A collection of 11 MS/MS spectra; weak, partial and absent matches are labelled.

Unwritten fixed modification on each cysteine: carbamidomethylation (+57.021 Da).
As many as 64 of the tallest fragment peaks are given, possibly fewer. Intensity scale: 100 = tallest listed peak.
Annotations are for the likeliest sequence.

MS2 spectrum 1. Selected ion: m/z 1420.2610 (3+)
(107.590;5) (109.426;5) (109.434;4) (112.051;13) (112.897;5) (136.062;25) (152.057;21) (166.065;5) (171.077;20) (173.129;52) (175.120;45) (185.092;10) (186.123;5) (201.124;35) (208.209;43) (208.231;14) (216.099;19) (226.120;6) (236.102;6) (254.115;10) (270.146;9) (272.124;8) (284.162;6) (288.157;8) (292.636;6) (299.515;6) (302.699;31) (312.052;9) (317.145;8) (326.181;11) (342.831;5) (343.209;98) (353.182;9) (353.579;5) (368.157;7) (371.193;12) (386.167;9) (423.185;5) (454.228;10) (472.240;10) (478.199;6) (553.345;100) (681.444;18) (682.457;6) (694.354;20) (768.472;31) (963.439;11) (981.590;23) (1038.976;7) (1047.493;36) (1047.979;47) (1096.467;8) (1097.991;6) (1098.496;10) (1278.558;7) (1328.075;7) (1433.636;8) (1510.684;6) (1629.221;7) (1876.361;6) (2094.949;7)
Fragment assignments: -
Candidates: no confident match

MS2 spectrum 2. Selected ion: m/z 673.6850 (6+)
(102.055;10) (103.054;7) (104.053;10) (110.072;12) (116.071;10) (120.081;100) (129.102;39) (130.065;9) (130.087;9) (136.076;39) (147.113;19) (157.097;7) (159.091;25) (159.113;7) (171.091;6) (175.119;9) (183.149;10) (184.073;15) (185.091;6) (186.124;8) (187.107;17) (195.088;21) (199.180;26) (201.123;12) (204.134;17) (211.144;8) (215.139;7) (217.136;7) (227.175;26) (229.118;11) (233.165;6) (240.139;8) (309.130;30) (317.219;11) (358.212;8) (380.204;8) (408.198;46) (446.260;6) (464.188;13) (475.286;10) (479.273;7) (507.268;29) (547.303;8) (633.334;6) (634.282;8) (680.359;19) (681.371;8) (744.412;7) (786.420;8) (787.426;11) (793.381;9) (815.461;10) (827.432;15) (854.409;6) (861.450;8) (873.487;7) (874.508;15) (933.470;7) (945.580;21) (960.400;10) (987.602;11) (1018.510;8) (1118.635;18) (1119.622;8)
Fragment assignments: y1 (147.113); y2 (204.134); y3 (317.219); y3(2+) (159.113); y5 (475.286); y9 (945.580); b2 (195.088); b3 (309.130); b4 (408.198); b5 (507.268); y1-H2O (129.102); y1-NH3 (130.087); y2-H2O (186.124); y2-NH3 (187.107); y4-NH3(2+) (201.123); b17-H2O(2+) (854.409); a4 (380.204); a5 (479.273); internal PS-CO (157.097); internal PI-CO (183.149); internal PS (185.091); internal LL-CO (199.180); internal PI (211.144); internal TL (215.139); internal LL (227.175); internal PIF (358.212); Imm-M (104.053); Imm-H (110.072); Imm-F (120.081)
Candidates:
- GHNVVPSSSVVPHN[Deamidated]DPTLLFTNAGMNQFKPIFLGTIGK isolated at M+2 | outside chance
- GHNVVPSSSVVPHNDPTLLFTN[Deamidated]AGMNQFKPIFLGTIGK isolated at M+2 | outside chance
- GHNVVPSSSVVPHNDPTLLFTNAGMN[Deamidated]QFKPIFLGTIGK isolated at M+2 | outside chance
- GHNVVPSSSVVPHNDPTLLFTNAGMNQFKPIFLGTIGK isolated at M+3 | outside chance

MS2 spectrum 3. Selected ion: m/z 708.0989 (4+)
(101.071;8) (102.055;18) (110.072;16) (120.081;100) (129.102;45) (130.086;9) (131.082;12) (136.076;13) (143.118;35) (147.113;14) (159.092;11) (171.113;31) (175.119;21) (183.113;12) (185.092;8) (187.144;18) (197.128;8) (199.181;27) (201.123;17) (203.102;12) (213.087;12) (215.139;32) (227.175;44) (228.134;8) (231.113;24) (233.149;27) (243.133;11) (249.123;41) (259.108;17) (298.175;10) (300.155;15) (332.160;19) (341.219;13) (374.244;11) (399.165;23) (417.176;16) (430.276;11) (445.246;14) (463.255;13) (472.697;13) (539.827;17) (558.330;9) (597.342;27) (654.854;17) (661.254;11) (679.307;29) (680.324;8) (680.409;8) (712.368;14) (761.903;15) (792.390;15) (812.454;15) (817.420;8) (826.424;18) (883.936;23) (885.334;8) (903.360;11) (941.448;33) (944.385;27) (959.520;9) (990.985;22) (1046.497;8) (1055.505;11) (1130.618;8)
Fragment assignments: y1 (175.119); y4 (430.276); y9(2+) (539.827); y10(2+) (597.342); y11(2+) (654.854); y12(2+) (712.368); y13(2+) (761.903); y14(2+) (826.424); y15(2+) (883.936); y16(2+) (941.448); y17(2+) (990.985); y18(2+) (1055.505); y14-H2O(2+) (817.420); y18-H2O(2+) (1046.497); b2-H2O (259.108); b4-H2O (417.176); a1 (102.055); a2 (249.123); internal GLE (300.155); Imm-H (110.072); Imm-F (120.081)
Candidates:
- EFGTLGLEVDDEVDDDRLEHLAALR isolated at M+2 | secure
Protein match: Small ribosomal subunit protein mS33 (rsm27, Q1K5R0)

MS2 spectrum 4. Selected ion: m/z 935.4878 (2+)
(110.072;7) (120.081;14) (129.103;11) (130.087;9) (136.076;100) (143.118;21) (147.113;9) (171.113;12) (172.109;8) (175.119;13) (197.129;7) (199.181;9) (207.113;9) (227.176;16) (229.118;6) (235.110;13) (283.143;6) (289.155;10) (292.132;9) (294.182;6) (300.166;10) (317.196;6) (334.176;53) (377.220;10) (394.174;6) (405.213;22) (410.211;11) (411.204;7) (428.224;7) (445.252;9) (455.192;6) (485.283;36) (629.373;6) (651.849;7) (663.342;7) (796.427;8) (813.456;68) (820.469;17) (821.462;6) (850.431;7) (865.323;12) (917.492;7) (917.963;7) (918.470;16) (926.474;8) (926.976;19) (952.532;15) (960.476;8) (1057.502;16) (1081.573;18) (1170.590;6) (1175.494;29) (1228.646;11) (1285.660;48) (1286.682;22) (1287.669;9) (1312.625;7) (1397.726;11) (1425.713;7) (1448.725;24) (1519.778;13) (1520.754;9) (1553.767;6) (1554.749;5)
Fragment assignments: y2 (317.196); y3 (445.252); y5 (629.373); y7 (813.456); y8(2+) (485.283); y11(2+) (651.849); y14(2+) (850.431); b2 (171.113); b3 (334.176); b4 (405.213); b9 (1057.502); b12 (1312.625); b13 (1425.713); b14 (1553.767); y1-NH3 (172.109); y2-NH3 (300.166); y3-NH3 (428.224); y7-NH3 (796.427); y8-NH3 (952.532); y9-NH3 (1081.573); y10-NH3 (1228.646); y11-NH3 (1285.660); y12-NH3 (1448.725); y13-NH3 (1519.778); a2 (143.118); a4 (377.220); a13 (1397.726); precursor-H2O(2+) (926.474); precursor-NH3(2+) (926.976); internal YA-CO (207.113); internal YA (235.110); internal YAYG (455.192); Imm-F (120.081); Imm-Y (136.076)
Candidates:
- GIYAYGFERPSAIQQR[Methyl] | favoured

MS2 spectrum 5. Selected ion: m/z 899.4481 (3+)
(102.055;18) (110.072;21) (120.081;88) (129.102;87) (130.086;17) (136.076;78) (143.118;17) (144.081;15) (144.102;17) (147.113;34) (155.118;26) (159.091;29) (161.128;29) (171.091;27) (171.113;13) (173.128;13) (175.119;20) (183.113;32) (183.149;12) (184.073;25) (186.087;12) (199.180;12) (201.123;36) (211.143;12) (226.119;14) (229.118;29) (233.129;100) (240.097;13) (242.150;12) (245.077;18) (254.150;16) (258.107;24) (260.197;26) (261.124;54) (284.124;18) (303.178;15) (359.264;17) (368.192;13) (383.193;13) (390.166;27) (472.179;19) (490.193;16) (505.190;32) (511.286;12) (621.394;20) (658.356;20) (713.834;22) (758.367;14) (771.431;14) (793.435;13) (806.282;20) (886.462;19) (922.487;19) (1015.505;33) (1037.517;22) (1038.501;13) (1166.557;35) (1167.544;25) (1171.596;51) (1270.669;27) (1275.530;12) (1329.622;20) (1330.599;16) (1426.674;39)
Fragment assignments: -
Candidates: unknown

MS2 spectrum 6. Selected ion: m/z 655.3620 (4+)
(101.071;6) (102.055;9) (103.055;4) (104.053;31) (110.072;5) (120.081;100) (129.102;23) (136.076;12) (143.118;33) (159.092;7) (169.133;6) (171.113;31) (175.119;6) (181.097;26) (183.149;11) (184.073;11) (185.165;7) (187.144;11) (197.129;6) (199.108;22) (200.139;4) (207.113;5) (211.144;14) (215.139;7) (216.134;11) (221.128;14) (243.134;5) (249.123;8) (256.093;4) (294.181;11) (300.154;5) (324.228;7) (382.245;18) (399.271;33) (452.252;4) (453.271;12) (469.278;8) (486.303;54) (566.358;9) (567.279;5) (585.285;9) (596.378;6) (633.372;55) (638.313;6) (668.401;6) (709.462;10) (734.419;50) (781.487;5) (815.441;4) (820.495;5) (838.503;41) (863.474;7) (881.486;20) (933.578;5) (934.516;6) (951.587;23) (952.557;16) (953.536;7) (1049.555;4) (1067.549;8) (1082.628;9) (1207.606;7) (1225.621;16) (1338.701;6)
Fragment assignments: y3 (399.271); y3(2+) (200.139); y4 (486.303); y5 (633.372); y6 (734.419); y7 (881.486); y9 (1067.549); y11 (1225.621); y12 (1338.701); b2 (171.113); b6 (596.378); b7 (709.462); b8 (838.503); b9 (951.587); b10 (1082.628); y3-NH3 (382.245); y4-NH3 (469.278); y7-H2O (863.474); y8-H2O (934.516); y11-H2O (1207.606); b8-H2O (820.495); b9-H2O (933.578); a2 (143.118); internal PT-H2O (181.097); internal PL-CO (183.149); internal TL-CO (187.144); internal TL-H2O (197.129); internal PT (199.108); internal PL (211.144); internal TL (215.139); internal SK (216.134); internal FT-CO (221.128); internal LE (243.134); internal FT (249.123); internal PLL (324.228); internal PLLE (453.271); internal PLLEL (566.358); internal PTLGTD (585.285); Imm-E (102.055); Imm-M (104.053); Imm-F (120.081)
Candidates:
- GLSKPLLELMPTLGTDAFTFSPIR[Methyl] | uncertain

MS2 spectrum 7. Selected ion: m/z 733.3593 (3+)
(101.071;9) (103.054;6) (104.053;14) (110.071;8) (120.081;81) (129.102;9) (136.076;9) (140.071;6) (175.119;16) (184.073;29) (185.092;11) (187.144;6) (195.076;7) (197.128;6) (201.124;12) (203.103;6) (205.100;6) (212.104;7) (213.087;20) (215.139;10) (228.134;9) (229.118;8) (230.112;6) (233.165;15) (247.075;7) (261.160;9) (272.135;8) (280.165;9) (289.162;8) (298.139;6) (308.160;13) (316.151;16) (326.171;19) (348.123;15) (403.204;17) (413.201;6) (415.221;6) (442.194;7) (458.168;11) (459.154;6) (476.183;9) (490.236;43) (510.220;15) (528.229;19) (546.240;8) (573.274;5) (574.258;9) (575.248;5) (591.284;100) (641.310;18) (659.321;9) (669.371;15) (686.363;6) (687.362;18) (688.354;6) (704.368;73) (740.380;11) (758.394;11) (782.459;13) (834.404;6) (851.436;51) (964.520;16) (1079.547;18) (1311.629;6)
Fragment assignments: y1 (175.119); y2 (289.162); y3 (403.204); y4 (490.236); y5 (591.284); y6 (704.368); y7 (851.436); y8 (964.520); y9 (1079.547); y11 (1311.629); b5 (546.240); b6 (659.321); b7 (758.394); y2-NH3 (272.135); y5-H2O (573.274); y5-NH3 (574.258); y6-H2O (686.363); y7-NH3 (834.404); b2-H2O (213.087); b3-H2O (326.171); b4-H2O (413.201); b5-H2O (528.229); b6-H2O (641.310); b7-H2O (740.380); a2 (203.103); internal TL-CO (187.144); internal TL-H2O (197.128); internal LS (201.124); internal TL (215.139); internal DL (229.118); internal LF-CO (233.165); internal MD (247.075); internal LF (261.160); internal LSD-H2O (298.139); internal LSD (316.151); internal TMD (348.123); internal SDLV (415.221); Imm-M (104.053); Imm-F (120.081)
Candidates:
- ETLSDLVQ[Deamidated]TMDLFLTSNNR | uncertain
- ETLSDLVQTMDLFLTSNNR isolated at M+1 | uncertain
Protein match: Ribosomal RNA-processing protein 12 (NCU01675, Q1K5H7)

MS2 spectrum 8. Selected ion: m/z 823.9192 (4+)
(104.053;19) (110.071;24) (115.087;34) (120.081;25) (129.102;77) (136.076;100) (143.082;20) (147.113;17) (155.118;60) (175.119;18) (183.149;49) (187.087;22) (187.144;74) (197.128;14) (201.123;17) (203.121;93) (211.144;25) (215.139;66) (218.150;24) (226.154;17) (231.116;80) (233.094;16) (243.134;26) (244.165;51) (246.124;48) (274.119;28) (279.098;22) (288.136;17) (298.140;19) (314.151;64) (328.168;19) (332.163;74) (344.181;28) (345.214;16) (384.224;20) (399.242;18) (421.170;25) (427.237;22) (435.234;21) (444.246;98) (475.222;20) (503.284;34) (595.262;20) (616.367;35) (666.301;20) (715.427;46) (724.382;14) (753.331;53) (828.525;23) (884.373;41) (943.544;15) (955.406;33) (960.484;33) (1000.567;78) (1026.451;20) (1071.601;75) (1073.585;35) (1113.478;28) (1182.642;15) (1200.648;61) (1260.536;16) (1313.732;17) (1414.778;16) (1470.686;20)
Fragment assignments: y1 (175.119); y3 (435.234); y4 (595.262); y4(2+) (298.140); y5 (666.301); y6 (753.331); y7 (884.373); y8 (955.406); y9 (1026.451); y10 (1113.478); y11 (1260.536); y13 (1470.686); b2 (143.082); b4 (421.170); b3-H2O (288.136); a2 (115.087); internal AAM (274.119); Imm-M (104.053); Imm-H (110.071); Imm-F (120.081); Imm-Y (136.076)
Candidates:
- AAYDVTLKPHHSFLIKPIFSAAMSACPYR isolated at M+1 | probable
Protein match: Glycolipid transfer protein HET-C2 (NCU07947, Q7S937)

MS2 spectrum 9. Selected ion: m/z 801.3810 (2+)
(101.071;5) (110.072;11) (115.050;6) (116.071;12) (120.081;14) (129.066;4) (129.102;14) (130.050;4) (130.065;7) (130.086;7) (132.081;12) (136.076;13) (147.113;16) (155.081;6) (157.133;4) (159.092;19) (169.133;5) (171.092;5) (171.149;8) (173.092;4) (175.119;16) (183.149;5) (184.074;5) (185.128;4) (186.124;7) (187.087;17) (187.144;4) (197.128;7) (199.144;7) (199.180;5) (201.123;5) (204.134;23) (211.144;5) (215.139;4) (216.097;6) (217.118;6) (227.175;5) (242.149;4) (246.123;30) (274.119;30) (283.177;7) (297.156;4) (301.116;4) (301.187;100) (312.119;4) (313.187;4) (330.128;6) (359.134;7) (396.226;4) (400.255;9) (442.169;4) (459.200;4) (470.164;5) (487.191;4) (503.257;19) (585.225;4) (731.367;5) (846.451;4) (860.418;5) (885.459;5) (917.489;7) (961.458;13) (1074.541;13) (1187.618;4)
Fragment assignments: y1 (147.113); y2 (204.134); y3 (301.187); y4 (400.255); b2 (274.119); y1-H2O (129.102); y1-NH3 (130.086); y2-H2O (186.124); y3-H2O (283.177); b5-H2O (585.225); a2 (246.123); internal QDG (301.116); internal E[Methyl]DA-H2O (312.119); internal AIQ (313.187); internal E[Methyl]DA (330.128); internal DGW (359.134); internal QDGW (487.191); Imm-Q (101.071); Imm-W (159.092)
Candidates:
- SWE[Methyl]DAIQDGWVPGK | outside chance
- SWED[Methyl]AIQDGWVPGK | outside chance

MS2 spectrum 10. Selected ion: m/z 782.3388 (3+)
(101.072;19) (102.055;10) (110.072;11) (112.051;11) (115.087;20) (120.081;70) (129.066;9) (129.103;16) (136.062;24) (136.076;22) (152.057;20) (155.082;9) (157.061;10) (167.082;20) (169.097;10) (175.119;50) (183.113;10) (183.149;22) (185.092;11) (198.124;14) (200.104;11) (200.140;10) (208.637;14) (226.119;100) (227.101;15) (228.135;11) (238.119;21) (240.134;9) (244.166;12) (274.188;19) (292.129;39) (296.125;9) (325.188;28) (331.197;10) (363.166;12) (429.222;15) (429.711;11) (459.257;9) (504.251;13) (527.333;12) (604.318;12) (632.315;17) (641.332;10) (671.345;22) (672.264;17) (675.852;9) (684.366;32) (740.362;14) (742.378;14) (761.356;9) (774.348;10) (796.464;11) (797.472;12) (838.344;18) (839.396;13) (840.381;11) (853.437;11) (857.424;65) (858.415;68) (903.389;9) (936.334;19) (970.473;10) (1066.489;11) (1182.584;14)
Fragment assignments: y2 (244.166); y3 (331.197); y4 (459.257); y6 (671.345); y7 (838.344); b3 (292.129); b4 (363.166); y1-H2O (129.103); y7-H3PO4 (740.362); y8-H3PO4 (853.437); Imm-Q (101.072); Imm-E (102.055); Imm-F (120.081)
Candidates:
- SGFAPSESAQDASSALS[Phospho]PDQSPK isolated at M+1 | probable
Protein match: Transmembrane protein (NCU03263, Q7SEG5)

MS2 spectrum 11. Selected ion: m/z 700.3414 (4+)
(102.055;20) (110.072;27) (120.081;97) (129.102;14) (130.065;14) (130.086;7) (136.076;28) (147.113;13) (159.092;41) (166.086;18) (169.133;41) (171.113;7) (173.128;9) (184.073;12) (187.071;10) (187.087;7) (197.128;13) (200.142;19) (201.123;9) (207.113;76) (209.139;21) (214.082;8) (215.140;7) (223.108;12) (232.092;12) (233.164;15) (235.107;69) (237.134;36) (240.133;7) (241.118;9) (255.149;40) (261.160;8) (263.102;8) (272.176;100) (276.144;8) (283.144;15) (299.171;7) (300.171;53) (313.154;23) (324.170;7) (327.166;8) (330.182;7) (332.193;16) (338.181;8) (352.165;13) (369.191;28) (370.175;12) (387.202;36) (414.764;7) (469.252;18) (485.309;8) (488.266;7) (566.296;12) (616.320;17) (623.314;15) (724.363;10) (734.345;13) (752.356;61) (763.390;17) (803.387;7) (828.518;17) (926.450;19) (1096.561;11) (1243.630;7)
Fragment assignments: y1 (147.113); y3 (332.193); y4 (469.252); y5 (616.320); y6 (763.390); y7 (926.450); y9 (1096.561); y10 (1243.630); b2 (237.134); b3 (338.181); b5 (566.296); b6 (623.314); b7 (752.356); y1-H2O (129.102); y1-NH3 (130.086); y2-NH3 (201.123); b7-H2O (734.345); a2 (209.139); a7 (724.363); internal SGS-H2O (214.082); internal SGS (232.092); Imm-E (102.055); Imm-H (110.072); Imm-F (120.081); Imm-Y (136.076)
Candidates:
- HVTIDGEPVSGSLFDFGLYFFHNAK isolated at M+1 | secure
Protein match: Malate synthase, glyoxysomal (acu-9, P28345)

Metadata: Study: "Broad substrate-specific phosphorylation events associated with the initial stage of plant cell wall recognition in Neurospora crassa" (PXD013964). The material is from Neurospora crassa. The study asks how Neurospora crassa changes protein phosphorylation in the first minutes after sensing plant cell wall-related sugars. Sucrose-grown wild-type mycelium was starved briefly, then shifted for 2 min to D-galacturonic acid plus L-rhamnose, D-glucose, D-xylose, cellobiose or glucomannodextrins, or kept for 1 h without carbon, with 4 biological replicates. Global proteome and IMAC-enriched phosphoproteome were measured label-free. enzyme=trypsin. Instrument of acquisition: Q Exactive.